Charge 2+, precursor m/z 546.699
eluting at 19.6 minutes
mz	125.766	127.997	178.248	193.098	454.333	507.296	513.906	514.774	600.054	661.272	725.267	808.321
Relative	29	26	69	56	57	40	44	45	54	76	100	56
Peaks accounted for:
725.267: y6
661.272: y6-64
193.098: a2
Best match: GYM(ox)GEC(cam)GM(ox)R
ID confidence: toss-up
Measured neutral mass: 1091.383 Da

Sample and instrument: The sample was prepared from Caenorhabditis elegans. Conditions of this sample: material: whole body; genotype: wild type; treatment: Escherichia coli OP50 (control); time: 12 h post L4 (young adult); medium: peptone-free medium plates. Digestion was done with trypsin. Setup: Orbitrap Fusion Lumos, HCD.